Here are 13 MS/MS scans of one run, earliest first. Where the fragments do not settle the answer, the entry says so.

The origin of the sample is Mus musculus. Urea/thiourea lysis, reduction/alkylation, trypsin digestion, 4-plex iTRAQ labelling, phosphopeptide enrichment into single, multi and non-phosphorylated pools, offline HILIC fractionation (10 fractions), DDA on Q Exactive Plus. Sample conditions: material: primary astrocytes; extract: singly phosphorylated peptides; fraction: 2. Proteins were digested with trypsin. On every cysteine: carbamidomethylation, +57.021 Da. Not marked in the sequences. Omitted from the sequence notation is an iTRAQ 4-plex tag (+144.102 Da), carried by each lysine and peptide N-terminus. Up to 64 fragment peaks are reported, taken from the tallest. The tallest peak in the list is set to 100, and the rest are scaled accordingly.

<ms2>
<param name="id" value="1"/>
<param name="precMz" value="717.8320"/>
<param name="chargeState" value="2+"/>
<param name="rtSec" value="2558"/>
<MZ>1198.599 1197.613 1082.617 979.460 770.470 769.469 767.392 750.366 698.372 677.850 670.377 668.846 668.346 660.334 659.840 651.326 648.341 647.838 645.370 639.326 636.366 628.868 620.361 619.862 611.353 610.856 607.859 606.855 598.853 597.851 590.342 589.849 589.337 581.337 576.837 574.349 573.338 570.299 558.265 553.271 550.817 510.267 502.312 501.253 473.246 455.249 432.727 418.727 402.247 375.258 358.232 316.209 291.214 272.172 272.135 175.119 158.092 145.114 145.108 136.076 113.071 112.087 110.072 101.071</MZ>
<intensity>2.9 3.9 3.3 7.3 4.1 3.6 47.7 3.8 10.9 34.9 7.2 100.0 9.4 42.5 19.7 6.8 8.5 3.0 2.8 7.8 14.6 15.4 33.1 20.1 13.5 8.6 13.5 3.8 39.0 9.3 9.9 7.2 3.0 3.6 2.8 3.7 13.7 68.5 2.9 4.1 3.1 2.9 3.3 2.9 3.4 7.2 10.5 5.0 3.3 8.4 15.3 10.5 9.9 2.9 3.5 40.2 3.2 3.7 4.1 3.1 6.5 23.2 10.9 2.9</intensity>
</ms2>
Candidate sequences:
1. GRGGPES(+79.97)PPSNR | 90%
Modified residues: phosphorylation on S7 | Elemental formula: C52[13C]3H92N20[15N]O22P | Monoisotopic mass: 1433.6534 Da | Matched intensity: 45% | Species: Mus musculus | Observed mass: 1433.649 Da | Stretches of unproven order: G1-R2, G3-E6, P9-N11
Fragment annotation: 175.119 -> y1, 473.246 -> y4, 570.299 -> y5, 358.232 -> b2, 698.372 -> b6, 158.092 -> y1-NH3, 272.135 -> y2-NH3, 553.271 -> y5-NH3, 639.326 -> y6-H3PO4, 979.460 -> y10-H3PO4, 455.249 -> b4-NH3, 767.392 -> b7-H3PO4, 432.727 -> b8-H3PO4 2+, 670.377 -> a6, 668.846 -> parent-H3PO4 2+, 112.087 -> immonium R-NH3, 145.108 -> tag ion

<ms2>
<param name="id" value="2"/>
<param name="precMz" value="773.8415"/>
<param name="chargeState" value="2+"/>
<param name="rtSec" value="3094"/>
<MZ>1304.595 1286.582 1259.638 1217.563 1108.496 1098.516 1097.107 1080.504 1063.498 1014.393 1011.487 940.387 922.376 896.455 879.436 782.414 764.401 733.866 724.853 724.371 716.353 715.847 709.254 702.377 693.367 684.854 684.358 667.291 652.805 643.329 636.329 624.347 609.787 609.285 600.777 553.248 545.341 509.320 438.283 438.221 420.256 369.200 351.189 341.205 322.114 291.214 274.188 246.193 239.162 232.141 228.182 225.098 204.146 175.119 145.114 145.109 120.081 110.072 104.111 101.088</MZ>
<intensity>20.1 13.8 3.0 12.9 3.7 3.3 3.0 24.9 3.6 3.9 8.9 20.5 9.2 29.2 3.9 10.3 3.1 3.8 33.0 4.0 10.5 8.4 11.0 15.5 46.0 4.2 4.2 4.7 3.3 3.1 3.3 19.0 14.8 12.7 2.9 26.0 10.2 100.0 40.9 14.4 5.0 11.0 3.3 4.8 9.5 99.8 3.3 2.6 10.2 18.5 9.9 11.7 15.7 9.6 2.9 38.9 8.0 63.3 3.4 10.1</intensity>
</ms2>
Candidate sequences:
1. SHS(+79.97)DNGTDAFK | 99%
Modified residues: phosphorylation on S3 | Elemental formula: C56[13C]6H96N17[15N]2O25P | Monoisotopic mass: 1545.6704 Da | Matched intensity: 71% | Species: Mus musculus | Observed mass: 1545.668 Da | Stretches of unproven order: G6-T7
Fragment annotation: 291.214 -> y1, 438.283 -> y2, 509.320 -> y3, 624.347 -> y4, 782.414 -> y6, 896.455 -> y7, 1011.487 -> y8, 232.141 -> b1, 369.200 -> b2, 274.188 -> y1-NH3, 764.401 -> y6-H2O, 879.436 -> y7-NH3, 1080.504 -> y9-H3PO4, 1217.563 -> y10-H3PO4, 609.285 -> y10-H3PO4 2+, 351.189 -> b2-H2O, 438.221 -> b3-H3PO4, 553.248 -> b4-H3PO4, 667.291 -> b5-H3PO4, 940.387 -> b8-H3PO4, 204.146 -> a1, 341.205 -> a2, 724.853 -> parent-H3PO4 2+, 110.072 -> immonium H, 120.081 -> immonium F, 145.109 -> tag ion, 609.787 -> y10-H3PO4 2+ isotope

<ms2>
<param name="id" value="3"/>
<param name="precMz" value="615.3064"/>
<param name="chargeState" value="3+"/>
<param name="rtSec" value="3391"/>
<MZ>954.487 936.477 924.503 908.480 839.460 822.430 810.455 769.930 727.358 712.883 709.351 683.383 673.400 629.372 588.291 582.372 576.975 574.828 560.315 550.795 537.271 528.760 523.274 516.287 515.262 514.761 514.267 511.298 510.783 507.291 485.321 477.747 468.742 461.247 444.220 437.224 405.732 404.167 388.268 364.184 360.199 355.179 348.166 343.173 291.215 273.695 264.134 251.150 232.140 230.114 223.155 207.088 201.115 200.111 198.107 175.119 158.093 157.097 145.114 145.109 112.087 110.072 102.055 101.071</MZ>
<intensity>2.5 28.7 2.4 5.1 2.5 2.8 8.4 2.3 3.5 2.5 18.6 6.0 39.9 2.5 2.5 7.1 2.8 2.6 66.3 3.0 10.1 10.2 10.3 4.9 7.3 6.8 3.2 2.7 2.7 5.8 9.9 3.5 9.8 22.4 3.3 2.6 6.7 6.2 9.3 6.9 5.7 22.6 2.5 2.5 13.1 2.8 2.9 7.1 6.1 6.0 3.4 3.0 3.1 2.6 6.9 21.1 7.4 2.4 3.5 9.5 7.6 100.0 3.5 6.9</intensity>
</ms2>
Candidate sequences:
1. RHS(+79.97)SDINHLVTQGR | 60%
2. RHSS(+79.97)DINHLVTQGR | 40%
The fragments leave the site open.
Species: Mus musculus | Observed mass: 1842.897 Da
Fragment annotation for the leading candidate: 175.119 -> y1, 232.140 -> y2, 360.199 -> y3, 461.247 -> y4, 560.315 -> y5, 673.400 -> y6, 810.455 -> y7, 405.732 -> y7 2+, 924.503 -> y8, 404.167 -> b5 2+, 158.093 -> y1-NH3, 343.173 -> y3-NH3, 444.220 -> y4-NH3, 510.783 -> y9-NH3 2+, 507.291 -> b3-H3PO4, 709.351 -> b5-H3PO4, 355.179 -> b5-H3PO4 2+, 822.430 -> b6-H3PO4, 936.477 -> b7-H3PO4, 468.742 -> b7-H3PO4 2+, 537.271 -> b8-H3PO4 2+, 223.155 -> int. HL-CO, 230.114 -> int. TQ, 251.150 -> int. HL, 101.071 -> immonium Q, 110.072 -> immonium H, 112.087 -> immonium R-NH3, 145.109 -> tag ion

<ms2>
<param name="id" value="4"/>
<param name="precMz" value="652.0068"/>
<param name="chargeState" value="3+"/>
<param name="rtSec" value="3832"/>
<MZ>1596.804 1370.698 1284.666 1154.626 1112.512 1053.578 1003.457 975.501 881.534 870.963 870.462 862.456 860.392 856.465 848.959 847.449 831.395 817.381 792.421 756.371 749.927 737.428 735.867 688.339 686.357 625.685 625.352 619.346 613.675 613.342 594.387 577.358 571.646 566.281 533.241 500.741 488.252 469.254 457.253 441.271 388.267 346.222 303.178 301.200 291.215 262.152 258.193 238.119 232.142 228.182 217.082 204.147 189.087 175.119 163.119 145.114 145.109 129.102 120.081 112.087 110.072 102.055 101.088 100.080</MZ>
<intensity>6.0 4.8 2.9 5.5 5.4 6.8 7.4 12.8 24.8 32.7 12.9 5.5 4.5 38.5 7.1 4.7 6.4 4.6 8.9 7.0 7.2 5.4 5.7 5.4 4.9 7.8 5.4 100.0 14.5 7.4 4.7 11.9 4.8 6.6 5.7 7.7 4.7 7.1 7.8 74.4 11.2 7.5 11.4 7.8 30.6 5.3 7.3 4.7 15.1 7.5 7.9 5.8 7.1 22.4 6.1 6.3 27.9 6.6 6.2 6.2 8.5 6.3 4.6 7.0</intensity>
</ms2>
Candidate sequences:
1. SKS(+79.97)ETGDSSIFRK | 80%
2. S(+79.97)KSETGDSSIFRK | 15%
3. SKSET(+79.97)GDSSIFRK | 5%
The fragments leave the site open.
Species: Mus musculus | Observed mass: 1952.999 Da
Fragment annotation for the leading candidate: 291.215 -> y1, 594.387 -> y3, 881.534 -> y6, 441.271 -> y6 2+, 1053.578 -> y8, 1154.626 -> y9, 232.142 -> b1, 577.358 -> y3-NH3, 975.501 -> b7-H3PO4, 488.252 -> b7-H3PO4 2+, 204.147 -> a1, 619.346 -> parent-H3PO4 3+, 102.055 -> immonium E, 112.087 -> immonium R-NH3, 120.081 -> immonium F, 145.109 -> tag ion

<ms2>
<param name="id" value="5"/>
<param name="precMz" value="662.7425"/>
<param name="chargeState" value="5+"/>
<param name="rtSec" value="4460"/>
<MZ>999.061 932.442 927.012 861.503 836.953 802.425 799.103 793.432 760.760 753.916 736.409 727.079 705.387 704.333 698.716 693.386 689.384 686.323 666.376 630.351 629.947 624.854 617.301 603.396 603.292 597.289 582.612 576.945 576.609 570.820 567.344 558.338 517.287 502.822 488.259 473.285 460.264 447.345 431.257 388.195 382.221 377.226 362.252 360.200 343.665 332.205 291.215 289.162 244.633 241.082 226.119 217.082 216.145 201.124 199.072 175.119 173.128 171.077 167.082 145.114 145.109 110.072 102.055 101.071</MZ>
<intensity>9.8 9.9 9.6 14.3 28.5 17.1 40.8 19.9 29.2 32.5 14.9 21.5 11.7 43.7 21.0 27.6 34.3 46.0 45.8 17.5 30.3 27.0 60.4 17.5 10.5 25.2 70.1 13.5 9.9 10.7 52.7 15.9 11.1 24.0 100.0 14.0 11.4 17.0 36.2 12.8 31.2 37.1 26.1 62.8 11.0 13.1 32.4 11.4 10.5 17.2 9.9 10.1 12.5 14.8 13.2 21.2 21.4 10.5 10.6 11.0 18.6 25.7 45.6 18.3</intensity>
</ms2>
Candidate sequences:
1. GSAQESLDTIS(+79.97)PKNQHDEKELQAK | 65%
2. GSAQESLDT(+79.97)ISPKNQHDEKELQAK | 30%
The fragments leave the site open.
Species: Mus musculus | Observed mass: 3308.676 Da
Fragment annotation for the leading candidate: 291.215 -> y1, 362.252 -> y2, 603.396 -> y4, 502.822 -> y6 2+, 567.344 -> y7 2+, 624.854 -> y8 2+, 693.386 -> y9 2+, 999.061 -> y13 2+, 666.376 -> y13 3+, 289.162 -> b2, 360.200 -> b3, 488.259 -> b4, 617.301 -> b5, 704.333 -> b6, 932.442 -> b8, 473.285 -> y3-NH3, 558.338 -> y7-H2O 2+, 686.323 -> b6-H2O, 332.205 -> a3, 460.264 -> a4, 173.128 -> int. SL-CO, 199.072 -> int. ES-H2O, 201.124 -> int. SL, 217.082 -> int. ES, 101.071 -> immonium Q, 102.055 -> immonium E, 110.072 -> immonium H, 145.109 -> tag ion

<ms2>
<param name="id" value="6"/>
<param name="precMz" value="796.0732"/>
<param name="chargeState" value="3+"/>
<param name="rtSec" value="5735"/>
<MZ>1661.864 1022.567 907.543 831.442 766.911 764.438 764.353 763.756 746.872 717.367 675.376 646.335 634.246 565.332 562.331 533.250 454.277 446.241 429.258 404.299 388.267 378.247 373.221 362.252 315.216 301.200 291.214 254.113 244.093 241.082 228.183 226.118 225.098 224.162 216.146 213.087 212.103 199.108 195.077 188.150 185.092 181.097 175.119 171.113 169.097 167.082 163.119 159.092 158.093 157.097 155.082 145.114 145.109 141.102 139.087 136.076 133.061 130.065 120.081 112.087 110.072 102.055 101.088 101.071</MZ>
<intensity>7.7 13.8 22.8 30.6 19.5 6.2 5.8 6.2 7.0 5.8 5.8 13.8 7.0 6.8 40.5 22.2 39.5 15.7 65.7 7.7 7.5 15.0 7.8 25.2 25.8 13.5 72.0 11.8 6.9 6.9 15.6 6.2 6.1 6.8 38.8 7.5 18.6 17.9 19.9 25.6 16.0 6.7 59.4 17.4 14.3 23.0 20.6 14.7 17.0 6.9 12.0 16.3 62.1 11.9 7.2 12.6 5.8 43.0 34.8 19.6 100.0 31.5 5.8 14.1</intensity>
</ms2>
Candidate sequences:
1. AVNPTPS(+79.97)SWSLDSGKEAK | 30%
2. AVNPTPSS(+79.97)WSLDSGKEAK | 25%
3. AVNPT(+79.97)PSSWSLDSGKEAK | 25%
4. AVNPTPSSWS(+79.97)LDSGKEAK | 10%
The fragments leave the site open.
Species: Mus musculus | Observed mass: 2385.198 Da
Fragment annotation for the leading candidate: 291.214 -> y1, 362.252 -> y2, 907.543 -> y6, 454.277 -> y6 2+, 1022.567 -> y7, 216.146 -> b1, 315.216 -> b2, 429.258 -> b3, 1661.864 -> y13-H3PO4, 831.442 -> y13-H3PO4 2+, 188.150 -> a1, 102.055 -> immonium E, 159.092 -> immonium W, 145.109 -> tag ion

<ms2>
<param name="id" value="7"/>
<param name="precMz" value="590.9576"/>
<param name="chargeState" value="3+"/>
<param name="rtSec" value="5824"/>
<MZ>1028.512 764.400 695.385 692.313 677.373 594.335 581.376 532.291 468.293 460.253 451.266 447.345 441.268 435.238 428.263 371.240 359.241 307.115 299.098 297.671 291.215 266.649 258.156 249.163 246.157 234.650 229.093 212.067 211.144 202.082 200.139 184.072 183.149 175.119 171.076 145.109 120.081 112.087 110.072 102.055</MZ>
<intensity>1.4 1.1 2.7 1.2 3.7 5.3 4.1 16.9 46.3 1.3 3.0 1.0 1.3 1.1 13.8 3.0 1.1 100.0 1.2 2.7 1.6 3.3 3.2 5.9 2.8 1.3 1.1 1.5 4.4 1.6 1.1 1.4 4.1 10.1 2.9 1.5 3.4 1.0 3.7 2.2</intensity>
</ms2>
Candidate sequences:
1. TIS(+79.97)PSTSNNIPLM(+15.99)R | 95%
Modified residues: phosphorylation on S3 and oxidation on M13 | Elemental formula: C68[13C]3H124N20[15N]O27PS | Monoisotopic mass: 1769.8505 Da | Matched intensity: 41% | Observed mass: 1769.851 Da | Stretches of unproven order: S3-I10, L12-M13
Fragment annotation: 175.119 -> y1, 435.238 -> y3, 532.291 -> y4, 266.649 -> y4 2+, 246.157 -> b1, 359.241 -> b2, 258.156 -> y2-CH4SO, 371.240 -> y3-CH4SO, 468.293 -> y4-CH4SO, 234.650 -> y4-CH4SO 2+, 581.376 -> y5-CH4SO, 428.263 -> b3-H3PO4, 692.313 -> b5-H2O, 1028.512 -> b9-H3PO4, 112.087 -> immonium R-NH3, 145.109 -> tag ion

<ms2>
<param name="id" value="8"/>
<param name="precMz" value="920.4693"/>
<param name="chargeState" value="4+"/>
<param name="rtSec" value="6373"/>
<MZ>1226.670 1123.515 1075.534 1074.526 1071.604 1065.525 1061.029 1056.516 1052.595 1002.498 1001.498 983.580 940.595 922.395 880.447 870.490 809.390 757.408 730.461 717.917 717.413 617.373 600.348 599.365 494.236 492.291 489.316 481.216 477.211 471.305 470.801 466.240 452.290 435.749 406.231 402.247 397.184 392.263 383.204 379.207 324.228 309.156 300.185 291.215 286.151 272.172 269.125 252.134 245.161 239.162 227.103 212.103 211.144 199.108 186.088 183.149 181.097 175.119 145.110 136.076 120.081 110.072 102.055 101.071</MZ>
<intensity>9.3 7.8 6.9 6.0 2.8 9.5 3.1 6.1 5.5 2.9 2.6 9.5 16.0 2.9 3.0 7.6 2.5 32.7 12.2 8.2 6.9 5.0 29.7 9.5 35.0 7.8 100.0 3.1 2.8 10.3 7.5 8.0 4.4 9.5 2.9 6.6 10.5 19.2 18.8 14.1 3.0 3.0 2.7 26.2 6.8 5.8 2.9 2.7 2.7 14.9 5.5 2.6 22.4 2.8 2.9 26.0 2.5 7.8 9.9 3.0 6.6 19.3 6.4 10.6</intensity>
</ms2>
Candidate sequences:
1. RGAAAADLLSSS(+79.97)PESQHGGTQPPGGGQPLLQPTK | 50%
2. RGAAAADLLS(+79.97)SSPESQHGGTQPPGGGQPLLQPTK | 15%
3. RGAAAADLLSS(+79.97)SPESQHGGTQPPGGGQPLLQPTK | 10%
4. RGAAAADLLSSSPES(+79.97)QHGGTQPPGGGQPLLQPTK | 10%
The fragments leave the site open.
Species: Mus musculus | Observed mass: 3677.848 Da
Fragment annotation for the leading candidate: 291.215 -> y1, 392.263 -> y2, 489.316 -> y3, 245.161 -> y3 2+, 617.373 -> y4, 730.461 -> y5, 940.595 -> y7, 470.801 -> y7 2+, 717.413 -> y13 2+, 757.408 -> b7, 379.207 -> b7 2+, 870.490 -> b8, 435.749 -> b8 2+, 983.580 -> b9, 492.291 -> b9 2+, 1123.515 -> b21 2+, 471.305 -> y3-H2O, 599.365 -> y4-H2O, 600.348 -> y4-NH3, 300.185 -> y4-H2O 2+, 1052.595 -> b10-H2O, 1226.670 -> b12-H3PO4, 1074.526 -> b21-H3PO4 2+, 181.097 -> int. PT-H2O, 183.149 -> int. PL-CO, 186.088 -> int. GQ, 199.108 -> int. PT, 211.144 -> int. PL, 212.103 -> int. PGG, 227.103 -> int. PE, 252.134 -> int. PPG, 269.125 -> int. PGGG, 309.156 -> int. PPGG, 324.228 -> int. PLL, 397.184 -> int. PGGGQ, 452.290 -> int. QPLL, 494.236 -> int. PPGGGQ, 101.071 -> immonium Q, 102.055 -> immonium E, 110.072 -> immonium H, 145.110 -> tag ion, 717.917 -> y13 2+ isotope

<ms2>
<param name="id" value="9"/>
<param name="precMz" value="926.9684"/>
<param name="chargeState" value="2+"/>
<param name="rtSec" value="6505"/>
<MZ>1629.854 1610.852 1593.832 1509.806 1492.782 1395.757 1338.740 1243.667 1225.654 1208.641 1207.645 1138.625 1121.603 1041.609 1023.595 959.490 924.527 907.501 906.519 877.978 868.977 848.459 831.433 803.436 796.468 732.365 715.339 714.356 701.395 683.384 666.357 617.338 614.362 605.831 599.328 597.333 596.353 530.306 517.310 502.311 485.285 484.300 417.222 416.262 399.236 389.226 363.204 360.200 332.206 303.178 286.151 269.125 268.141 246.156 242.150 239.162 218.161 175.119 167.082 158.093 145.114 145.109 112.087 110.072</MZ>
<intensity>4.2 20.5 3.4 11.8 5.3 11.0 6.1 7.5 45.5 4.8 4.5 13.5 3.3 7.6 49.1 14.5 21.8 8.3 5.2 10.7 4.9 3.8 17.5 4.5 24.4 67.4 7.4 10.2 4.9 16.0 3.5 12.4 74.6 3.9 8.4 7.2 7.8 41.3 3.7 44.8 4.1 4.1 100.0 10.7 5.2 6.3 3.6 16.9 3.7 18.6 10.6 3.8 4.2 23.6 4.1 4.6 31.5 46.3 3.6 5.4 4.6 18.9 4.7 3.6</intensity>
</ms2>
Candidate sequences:
1. TNGISDVQIS(+79.97)PTLQR | 99%
Modified residues: phosphorylation on S10 | Elemental formula: C72[13C]3H130N22[15N]O29P | Monoisotopic mass: 1851.9213 Da | Matched intensity: 86% | Species: Mus musculus | Observed mass: 1851.922 Da | Stretches of unproven order: I9-S10
Fragment annotation: 175.119 -> y1, 303.178 -> y2, 416.262 -> y3, 517.310 -> y4, 614.362 -> y5, 246.156 -> b1, 360.200 -> b2, 417.222 -> b3, 530.306 -> b4, 617.338 -> b5, 732.365 -> b6, 831.433 -> b7, 959.490 -> b8, 158.093 -> y1-NH3, 286.151 -> y2-NH3, 399.236 -> y3-NH3, 596.353 -> y5-H2O, 597.333 -> y5-NH3, 683.384 -> y6-H3PO4, 796.468 -> y7-H3PO4, 924.527 -> y8-H3PO4, 1023.595 -> y9-H3PO4, 1138.625 -> y10-H3PO4, 1225.654 -> y11-H3PO4, 1338.740 -> y12-H3PO4, 1395.757 -> y13-H3PO4, 1509.806 -> y14-H3PO4, 599.328 -> b5-H2O, 714.356 -> b6-H2O, 715.339 -> b6-NH3, 218.161 -> a1, 332.206 -> a2, 389.226 -> a3, 502.311 -> a4, 803.436 -> a7, 877.978 -> parent-H3PO4 2+, 242.150 -> int. QI, 112.087 -> immonium R-NH3, 145.109 -> tag ion

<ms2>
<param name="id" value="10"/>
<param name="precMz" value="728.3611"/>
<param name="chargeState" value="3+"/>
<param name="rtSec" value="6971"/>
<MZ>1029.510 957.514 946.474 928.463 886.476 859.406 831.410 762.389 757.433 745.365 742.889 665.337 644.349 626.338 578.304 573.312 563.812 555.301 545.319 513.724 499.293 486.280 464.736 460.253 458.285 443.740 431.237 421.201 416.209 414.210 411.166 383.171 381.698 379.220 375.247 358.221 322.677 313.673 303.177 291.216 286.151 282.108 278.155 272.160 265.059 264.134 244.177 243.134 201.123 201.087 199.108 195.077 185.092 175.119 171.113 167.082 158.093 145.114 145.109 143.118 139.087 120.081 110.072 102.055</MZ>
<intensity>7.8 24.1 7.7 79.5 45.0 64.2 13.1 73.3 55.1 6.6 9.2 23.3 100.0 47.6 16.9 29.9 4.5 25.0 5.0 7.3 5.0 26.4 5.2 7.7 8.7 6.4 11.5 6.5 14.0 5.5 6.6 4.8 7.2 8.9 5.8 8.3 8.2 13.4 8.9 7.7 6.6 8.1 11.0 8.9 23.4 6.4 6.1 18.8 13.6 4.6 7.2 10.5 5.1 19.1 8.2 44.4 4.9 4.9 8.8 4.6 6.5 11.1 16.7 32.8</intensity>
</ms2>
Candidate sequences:
1. VNQSALEAVTPS(+79.97)PSFQQR | 99%
Modified residues: phosphorylation on S12 | Elemental formula: C88[13C]3H148N26[15N]O33P | Monoisotopic mass: 2182.0541 Da | Matched intensity: 79% | Species: Mus musculus | Observed mass: 2182.061 Da | Stretches of unproven order: V9-T10, P11-S12
Fragment annotation: 175.119 -> y1, 303.177 -> y2, 431.237 -> y3, 578.304 -> y4, 665.337 -> y5, 762.389 -> y6, 381.698 -> y6 2+, 513.724 -> y8 2+, 244.177 -> b1, 358.221 -> b2, 486.280 -> b3, 573.312 -> b4, 644.349 -> b5, 757.433 -> b6, 886.476 -> b7, 957.514 -> b8, 158.093 -> y1-NH3, 286.151 -> y2-NH3, 414.210 -> y3-NH3, 745.365 -> y6-NH3, 831.410 -> y7-H3PO4, 416.209 -> y7-H3PO4 2+, 928.463 -> y8-H3PO4, 464.736 -> y8-H3PO4 2+, 1029.510 -> y9-H3PO4, 555.301 -> b4-H2O, 626.338 -> b5-H2O, 458.285 -> a3, 545.319 -> a4, 143.118 -> int. AV-CO, 167.082 -> int. PS-H2O, 171.113 -> int. AV, 185.092 -> int. PS, 199.108 -> int. TP, 201.087 -> int. EA, 201.123 -> int. VT, 243.134 -> int. LE, 265.059 -> int. PS(+79.97), 272.160 -> int. SAL, 102.055 -> immonium E, 120.081 -> immonium F, 145.109 -> tag ion

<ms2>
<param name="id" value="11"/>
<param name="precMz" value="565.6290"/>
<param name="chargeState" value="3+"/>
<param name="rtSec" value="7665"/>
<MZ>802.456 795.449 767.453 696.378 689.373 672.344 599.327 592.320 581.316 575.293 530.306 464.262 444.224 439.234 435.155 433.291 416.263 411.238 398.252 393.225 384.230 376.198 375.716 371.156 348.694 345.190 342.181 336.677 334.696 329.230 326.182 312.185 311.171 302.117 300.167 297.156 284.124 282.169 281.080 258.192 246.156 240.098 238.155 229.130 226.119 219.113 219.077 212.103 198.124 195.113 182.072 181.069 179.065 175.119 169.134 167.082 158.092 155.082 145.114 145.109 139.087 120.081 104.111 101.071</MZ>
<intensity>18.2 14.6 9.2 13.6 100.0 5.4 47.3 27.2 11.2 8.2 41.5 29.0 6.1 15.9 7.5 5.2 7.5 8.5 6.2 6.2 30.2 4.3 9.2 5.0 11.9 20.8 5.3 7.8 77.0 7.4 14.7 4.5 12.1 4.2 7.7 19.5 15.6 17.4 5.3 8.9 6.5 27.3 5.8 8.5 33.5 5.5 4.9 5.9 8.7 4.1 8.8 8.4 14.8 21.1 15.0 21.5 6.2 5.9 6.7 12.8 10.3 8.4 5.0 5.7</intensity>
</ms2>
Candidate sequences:
1. LASNS(+79.97)PVLPQAFAR | 99%
Modified residues: phosphorylation on S5 | Elemental formula: C70[13C]3H120N20[15N]O23P | Monoisotopic mass: 1693.8675 Da | Matched intensity: 55% | Species: Mus musculus | Observed mass: 1693.865 Da | Stretches of unproven order: S5-V7
Fragment annotation: 175.119 -> y1, 246.156 -> y2, 393.225 -> y3, 464.262 -> y4, 592.320 -> y5, 689.373 -> y6, 345.190 -> y6 2+, 802.456 -> y7, 258.192 -> b1, 329.230 -> b2, 416.263 -> b3, 530.306 -> b4, 158.092 -> y1-NH3, 229.130 -> y2-NH3, 376.198 -> y3-NH3, 575.293 -> y5-NH3, 672.344 -> y6-NH3, 336.677 -> y6-NH3 2+, 398.252 -> b3-H2O, 599.327 -> b5-H3PO4, 696.378 -> b6-H3PO4, 795.449 -> b7-H3PO4, 198.124 -> int. PQ-CO, 219.113 -> int. AF, 226.119 -> int. PQ, 297.156 -> int. PQA, 444.224 -> int. PQAF, 101.071 -> immonium Q, 120.081 -> immonium F, 145.109 -> tag ion

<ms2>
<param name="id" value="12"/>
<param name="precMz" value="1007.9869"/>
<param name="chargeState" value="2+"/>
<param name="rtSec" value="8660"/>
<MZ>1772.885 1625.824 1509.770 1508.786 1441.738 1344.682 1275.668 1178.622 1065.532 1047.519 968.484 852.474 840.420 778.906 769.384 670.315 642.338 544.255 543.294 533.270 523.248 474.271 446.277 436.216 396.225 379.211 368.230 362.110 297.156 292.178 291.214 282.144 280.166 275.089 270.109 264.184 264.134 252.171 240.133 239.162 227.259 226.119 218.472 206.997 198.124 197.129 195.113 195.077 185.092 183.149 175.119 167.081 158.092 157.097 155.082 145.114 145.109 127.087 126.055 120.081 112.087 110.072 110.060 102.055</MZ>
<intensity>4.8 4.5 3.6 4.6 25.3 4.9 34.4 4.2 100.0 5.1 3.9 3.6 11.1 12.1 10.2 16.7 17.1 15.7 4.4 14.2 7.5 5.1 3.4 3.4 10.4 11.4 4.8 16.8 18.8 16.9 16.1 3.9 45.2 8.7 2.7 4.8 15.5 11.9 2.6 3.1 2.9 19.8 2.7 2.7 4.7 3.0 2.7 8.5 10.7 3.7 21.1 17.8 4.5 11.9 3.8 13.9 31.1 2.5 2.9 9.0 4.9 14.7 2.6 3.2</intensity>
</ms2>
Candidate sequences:
1. FSPPS(+79.97)PLPQAVFSSSSR | 99%
Modified residues: phosphorylation on S5 | Elemental formula: C85[13C]3H136N22[15N]O29P | Monoisotopic mass: 2013.9683 Da | Matched intensity: 70% | Observed mass: 2013.959 Da | Stretches of unproven order: P3-S5
Fragment annotation: 175.119 -> y1, 436.216 -> y4, 523.248 -> y5, 670.315 -> y6, 769.384 -> y7, 840.420 -> y8, 968.484 -> y9, 1065.532 -> y10, 533.270 -> y10 2+, 1178.622 -> y11, 1275.668 -> y12, 292.178 -> b1, 379.211 -> b2, 158.092 -> y1-NH3, 1344.682 -> y13-H3PO4, 1441.738 -> y14-H3PO4, 1625.824 -> y16-H3PO4, 642.338 -> b5-H3PO4, 852.474 -> b7-H3PO4, 264.184 -> a1, 157.097 -> int. SP-CO, 167.081 -> int. SP-H2O, 185.092 -> int. SP, 195.113 -> int. PP, 198.124 -> int. PQ-CO, 226.119 -> int. PQ, 264.134 -> int. SPP-H2O, 282.144 -> int. SPP, 297.156 -> int. PQA, 362.110 -> int. PPS(+79.97), 396.225 -> int. PQAV, 543.294 -> int. PQAVF, 112.087 -> immonium R-NH3, 120.081 -> immonium F, 145.109 -> tag ion

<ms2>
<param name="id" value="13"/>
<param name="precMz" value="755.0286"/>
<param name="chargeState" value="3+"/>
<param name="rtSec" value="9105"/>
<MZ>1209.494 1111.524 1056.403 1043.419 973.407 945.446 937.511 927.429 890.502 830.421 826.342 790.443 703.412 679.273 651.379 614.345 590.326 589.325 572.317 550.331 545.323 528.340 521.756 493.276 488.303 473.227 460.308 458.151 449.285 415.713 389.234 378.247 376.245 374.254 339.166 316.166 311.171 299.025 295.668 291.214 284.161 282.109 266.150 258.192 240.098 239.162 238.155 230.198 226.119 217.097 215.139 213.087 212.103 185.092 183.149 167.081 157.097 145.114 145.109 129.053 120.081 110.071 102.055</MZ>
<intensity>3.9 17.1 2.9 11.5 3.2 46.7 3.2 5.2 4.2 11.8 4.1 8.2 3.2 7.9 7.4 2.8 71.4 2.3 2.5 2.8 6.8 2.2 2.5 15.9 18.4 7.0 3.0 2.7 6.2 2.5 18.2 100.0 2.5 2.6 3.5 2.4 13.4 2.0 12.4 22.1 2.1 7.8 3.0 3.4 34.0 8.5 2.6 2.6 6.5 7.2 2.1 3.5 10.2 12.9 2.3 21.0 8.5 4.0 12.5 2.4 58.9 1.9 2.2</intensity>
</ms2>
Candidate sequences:
1. IMVGS(+79.97)TDDPSVFSLPDSK | 65%
2. IMVGST(+79.97)DDPSVFSLPDSK | 30%
The fragments leave the site open.
Species: Mus musculus | Observed mass: 2262.064 Da
Fragment annotation for the leading candidate: 291.214 -> y1, 378.247 -> y2, 493.276 -> y3, 590.326 -> y4, 295.668 -> y4 2+, 703.412 -> y5, 790.443 -> y6, 937.511 -> y7, 258.192 -> b1, 389.234 -> b2, 488.303 -> b3, 545.323 -> b4, 1043.419 -> b8, 572.317 -> y4-H2O, 614.345 -> b5-H3PO4, 830.421 -> b7-H3PO4, 945.446 -> b8-H3PO4, 1209.494 -> b10-H2O, 230.198 -> a1, 460.308 -> a3, 157.097 -> int. VG, 167.081 -> int. PS-H2O, 185.092 -> int. PS, 213.087 -> int. DP, 266.150 -> int. PSV-H2O, 284.161 -> int. PSV, 120.081 -> immonium F, 145.109 -> tag ion